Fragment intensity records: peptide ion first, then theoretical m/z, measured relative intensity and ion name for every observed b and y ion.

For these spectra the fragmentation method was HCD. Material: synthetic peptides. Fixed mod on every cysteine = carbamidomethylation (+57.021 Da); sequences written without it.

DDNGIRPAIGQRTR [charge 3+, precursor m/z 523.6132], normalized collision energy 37
x:175.1190; intensity:35; ion:y1
x:231.0612; intensity:23; ion:b2
x:276.1666; intensity:8; ion:y2
x:309.1775; intensity:8; ion:y5^2+
x:345.1041; intensity:4; ion:b3
x:365.7196; intensity:6; ion:y6^2+
x:401.2381; intensity:4; ion:y7^2+
x:402.1255; intensity:12; ion:b4
x:449.7645; intensity:100; ion:y8^2+
x:527.8151; intensity:2; ion:y9^2+
x:560.3263; intensity:2; ion:y4
x:612.8678; intensity:12; ion:y11^2+
x:617.3478; intensity:10; ion:y5
x:647.3365; intensity:6; ion:b12^2+
x:669.8893; intensity:8; ion:y12^2+
x:671.3107; intensity:6; ion:b6
x:697.8604; intensity:4; ion:b13^2+
x:839.4006; intensity:10; ion:b8
x:898.5217; intensity:4; ion:y8

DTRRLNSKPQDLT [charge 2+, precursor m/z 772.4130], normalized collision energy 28
x:598.8284; intensity:10; ion:b10^2+
x:656.3419; intensity:100; ion:b11^2+
x:712.8839; intensity:10; ion:b12^2+
x:714.8995; intensity:80; ion:y12^2+

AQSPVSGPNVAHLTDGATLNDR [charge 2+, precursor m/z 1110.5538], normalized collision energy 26
x:175.1190; intensity:33; ion:y1
x:746.3792; intensity:67; ion:y7
x:825.9133; intensity:17; ion:y16^2+
x:869.4294; intensity:33; ion:y17^2+
x:962.4537; intensity:17; ion:y9
x:967.4899; intensity:100; ion:y19^2+
x:1011.0060; intensity:67; ion:y20^2+
x:1075.5378; intensity:33; ion:y10
x:1212.5967; intensity:33; ion:y11
x:1258.6538; intensity:17; ion:b13
x:1283.6339; intensity:33; ion:y12
x:1474.7285; intensity:33; ion:b15

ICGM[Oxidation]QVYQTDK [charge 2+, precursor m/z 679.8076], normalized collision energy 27
x:147.1128; intensity:8; ion:y1
x:262.1397; intensity:12; ion:y2
x:274.1220; intensity:54; ion:b2
x:331.1435; intensity:12; ion:b3
x:363.1874; intensity:28; ion:y3
x:478.1789; intensity:9; ion:b4
x:491.2460; intensity:22; ion:y4
x:514.7395; intensity:4; ion:y8^2+
x:543.2502; intensity:2; ion:y9^2+
x:606.2374; intensity:7; ion:b5
x:623.2656; intensity:87; ion:y10^2+
x:654.3093; intensity:61; ion:y5
x:705.3058; intensity:9; ion:b6
x:753.3777; intensity:23; ion:y6
x:868.3692; intensity:4; ion:b7
x:881.4363; intensity:24; ion:y7
x:996.4277; intensity:3; ion:b8
x:1028.4717; intensity:10; ion:y8
x:1085.4932; intensity:100; ion:y9
x:1212.5023; intensity:2; ion:b10
x:1245.5238; intensity:18; ion:y10

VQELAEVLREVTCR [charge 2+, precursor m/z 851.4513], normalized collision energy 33
x:175.1190; intensity:71; ion:y1
x:228.1343; intensity:74; ion:b2
x:335.1496; intensity:12; ion:y2
x:357.1768; intensity:78; ion:b3
x:436.1973; intensity:13; ion:y3
x:470.2609; intensity:16; ion:b4
x:516.7845; intensity:52; ion:y8^2+
x:535.2657; intensity:38; ion:y4
x:541.2980; intensity:8; ion:b5
x:581.3058; intensity:10; ion:y9^2+
x:616.8244; intensity:16; ion:y10^2+
x:664.3083; intensity:28; ion:y5
x:670.3406; intensity:21; ion:b6
x:673.3665; intensity:100; ion:y11^2+
x:737.8878; intensity:18; ion:y12^2+
x:769.4091; intensity:9; ion:b7
x:801.9171; intensity:8; ion:y13^2+
x:882.4931; intensity:5; ion:b8
x:1032.5619; intensity:8; ion:y8
x:1038.5942; intensity:11; ion:b9
x:1161.6045; intensity:6; ion:y9
x:1167.6368; intensity:16; ion:b10
x:1266.7052; intensity:22; ion:b11
x:1367.7529; intensity:11; ion:b12
x:1474.7682; intensity:4; ion:y12
x:1527.7836; intensity:20; ion:b13

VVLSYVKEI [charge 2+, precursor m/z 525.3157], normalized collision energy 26
x:132.1019; intensity:9; ion:y1
x:199.1441; intensity:73; ion:b2
x:261.1445; intensity:2; ion:y2
x:312.2282; intensity:12; ion:b3
x:389.2395; intensity:18; ion:y3
x:399.2602; intensity:4; ion:b4
x:426.2473; intensity:10; ion:y7^2+
x:488.3079; intensity:12; ion:y4
x:562.3235; intensity:2; ion:b5
x:651.3712; intensity:17; ion:y5
x:738.4033; intensity:49; ion:y6
x:851.4873; intensity:100; ion:y7
x:918.5295; intensity:8; ion:b8
x:950.5557; intensity:10; ion:y8

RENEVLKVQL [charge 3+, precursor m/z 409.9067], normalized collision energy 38
x:132.1019; intensity:23; ion:y1
x:260.1605; intensity:7; ion:y2
x:286.1510; intensity:18; ion:b2
x:359.2289; intensity:5; ion:y3
x:400.1939; intensity:65; ion:b3
x:484.7798; intensity:2; ion:b8^2+
x:487.3239; intensity:8; ion:y4
x:529.2365; intensity:100; ion:b4
x:600.4079; intensity:8; ion:y5
x:628.3049; intensity:14; ion:b5
x:741.3890; intensity:21; ion:b6
x:869.4839; intensity:3; ion:b7

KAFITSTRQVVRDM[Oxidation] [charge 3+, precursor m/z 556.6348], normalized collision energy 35
x:166.0532; intensity:5; ion:y1
x:200.1394; intensity:11; ion:b2
x:281.0802; intensity:3; ion:y2
x:347.2078; intensity:5; ion:b3
x:437.1813; intensity:2; ion:y3
x:453.2638; intensity:1; ion:b8^2+
x:460.2918; intensity:3; ion:b4
x:536.2497; intensity:3; ion:y4
x:554.2824; intensity:5; ion:y9^2+
x:566.8273; intensity:1; ion:b10^2+
x:604.8062; intensity:37; ion:y10^2+
x:616.3615; intensity:4; ion:b11^2+
x:635.3181; intensity:3; ion:y5
x:661.3483; intensity:47; ion:y11^2+
x:734.8824; intensity:99; ion:y12^2+
x:763.3767; intensity:6; ion:y6
x:770.4011; intensity:100; ion:y13^2+

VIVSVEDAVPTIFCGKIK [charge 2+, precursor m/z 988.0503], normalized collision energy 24
x:147.1128; intensity:2; ion:y1
x:213.1598; intensity:8; ion:b2
x:260.1969; intensity:2; ion:y2
x:312.2282; intensity:4; ion:b3
x:399.2602; intensity:5; ion:b4
x:445.3133; intensity:2; ion:y4
x:498.3286; intensity:3; ion:b5
x:605.3439; intensity:3; ion:y5
x:627.3712; intensity:5; ion:b6
x:739.3896; intensity:2; ion:y13^2+
x:742.3981; intensity:6; ion:b7
x:752.4124; intensity:9; ion:y6
x:788.9238; intensity:2; ion:y14^2+
x:813.4352; intensity:19; ion:b8
x:832.4398; intensity:17; ion:y15^2+
x:865.4964; intensity:1; ion:y7
x:881.9741; intensity:22; ion:y16^2+
x:912.5037; intensity:17; ion:b9
x:914.9975; intensity:1; ion:b17^2+
x:938.5161; intensity:2; ion:y17^2+
x:1063.5969; intensity:100; ion:y9
x:1162.6653; intensity:15; ion:y10
x:1223.6882; intensity:1; ion:b12
x:1233.7024; intensity:11; ion:y11
x:1348.7294; intensity:13; ion:y12
x:1477.7720; intensity:22; ion:y13
x:1576.8403; intensity:3; ion:y14
x:1663.8723; intensity:6; ion:y15
x:1762.9408; intensity:2; ion:y16
x:1828.9878; intensity:1; ion:b17

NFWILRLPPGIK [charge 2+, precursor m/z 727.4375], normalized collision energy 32
x:147.1128; intensity:47; ion:y1
x:260.1969; intensity:16; ion:y2
x:262.1186; intensity:52; ion:b2
x:317.2183; intensity:2; ion:y3
x:414.2711; intensity:32; ion:y4
x:415.7372; intensity:9; ion:b6^2+
x:448.1979; intensity:70; ion:b3
x:472.2793; intensity:2; ion:b7^2+
x:503.8422; intensity:4; ion:y9^2+
x:511.3239; intensity:100; ion:y5
x:520.8057; intensity:6; ion:b8^2+
x:561.2820; intensity:13; ion:b4
x:596.8819; intensity:62; ion:y10^2+
x:597.8428; intensity:8; ion:b10^2+
x:624.4079; intensity:21; ion:y6
x:654.3848; intensity:2; ion:b11^2+
x:670.4161; intensity:27; ion:y11^2+
x:674.3661; intensity:2; ion:b5
x:780.5090; intensity:32; ion:y7
x:830.4672; intensity:59; ion:b6
x:893.5931; intensity:64; ion:y8
x:943.5512; intensity:72; ion:b7
x:1006.6772; intensity:80; ion:y9
x:1040.6040; intensity:10; ion:b8
x:1192.7565; intensity:72; ion:y10
x:1194.6782; intensity:42; ion:b10
x:1307.7623; intensity:32; ion:b11

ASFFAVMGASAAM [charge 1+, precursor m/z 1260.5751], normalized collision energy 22
x:453.2133; intensity:4; ion:b4
x:507.2231; intensity:4; ion:y6
x:524.2504; intensity:11; ion:b5
x:623.3188; intensity:48; ion:b6
x:638.2637; intensity:40; ion:y7
x:737.3320; intensity:13; ion:y8
x:754.3593; intensity:38; ion:b7
x:808.3692; intensity:5; ion:y9
x:811.3807; intensity:38; ion:b8
x:882.4178; intensity:100; ion:b9
x:955.4376; intensity:4; ion:y10
x:969.4499; intensity:39; ion:b10
x:1040.4869; intensity:32; ion:b11
x:1111.5240; intensity:61; ion:b12